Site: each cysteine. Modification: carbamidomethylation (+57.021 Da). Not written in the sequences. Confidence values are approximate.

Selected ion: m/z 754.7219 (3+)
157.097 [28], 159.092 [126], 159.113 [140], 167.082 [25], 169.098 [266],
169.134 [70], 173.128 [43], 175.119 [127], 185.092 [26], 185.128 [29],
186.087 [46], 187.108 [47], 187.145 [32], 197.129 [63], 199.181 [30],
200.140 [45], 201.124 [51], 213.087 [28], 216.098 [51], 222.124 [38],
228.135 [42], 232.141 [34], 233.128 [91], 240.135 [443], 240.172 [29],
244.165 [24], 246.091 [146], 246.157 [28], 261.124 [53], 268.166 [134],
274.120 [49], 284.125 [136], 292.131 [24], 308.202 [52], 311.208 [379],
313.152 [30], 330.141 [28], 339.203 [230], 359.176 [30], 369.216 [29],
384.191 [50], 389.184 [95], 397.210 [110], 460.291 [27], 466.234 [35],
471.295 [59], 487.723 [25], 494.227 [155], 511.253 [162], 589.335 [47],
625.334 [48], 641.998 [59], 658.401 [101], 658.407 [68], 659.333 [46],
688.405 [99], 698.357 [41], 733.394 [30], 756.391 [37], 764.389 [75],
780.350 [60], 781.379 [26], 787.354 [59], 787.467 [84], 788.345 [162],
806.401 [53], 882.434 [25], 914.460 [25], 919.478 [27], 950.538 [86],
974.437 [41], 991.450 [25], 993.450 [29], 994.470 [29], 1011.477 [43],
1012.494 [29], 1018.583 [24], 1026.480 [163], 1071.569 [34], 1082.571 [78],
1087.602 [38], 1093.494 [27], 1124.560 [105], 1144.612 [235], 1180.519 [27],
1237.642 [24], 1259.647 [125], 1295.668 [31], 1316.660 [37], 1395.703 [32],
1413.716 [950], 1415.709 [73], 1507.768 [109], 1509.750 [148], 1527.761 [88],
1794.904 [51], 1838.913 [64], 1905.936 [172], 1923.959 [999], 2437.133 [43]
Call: APAVPGELNPGN[+0.9840]GHYVVETLAR (0.99)
Elemental formula: C100H156N28O32
Precursor mass error: -0.1 ppm
Explained intensity: 61%
Bond coverage: 16 of 21
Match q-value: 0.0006
From protein: 4-hydroxythreonine-4-phosphate dehydrogenase (pdxA, A0A7H8UKI8)
Measured neutral mass: 2261.144 Da
Identified fragments:
y18	1923.959
y13	1413.716
b3	240.135
a4	311.208
b2	169.098
y10	1144.612
b4	339.203
y18-H2O	1905.936
int(PGELN)	511.253
y14-H2O	1509.750
int(PGE)	284.125
int(PAV)	268.166
y1	175.119
y11	1259.647
int(PGEL)	397.210
y6	688.405
y14	1527.761
y8	950.538
y7	787.467
y14(2+)	764.389
int(VP-CO)	169.134
int(VP)	197.129
y5	589.335
int(LN-CO)	200.140
int(LN)	228.135
y13-H2O(2+)	698.357
b3-H2O	222.124
y9	1087.602
y12	1316.660
y13-H2O	1395.703
int(LA)	185.128
y2	246.157
y4	460.291

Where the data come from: Material from Enterobacter cloacae was analysed. Conditions of this sample: strain: ATCC 23355; material: cell lysate; extract: streptavidin enrichment of click-labelled proteins. The digestion used trypsin. Instrument | Q Exactive Plus. Processing: isotope clusters collapsed and converted to charge 1; other peaks left as measured.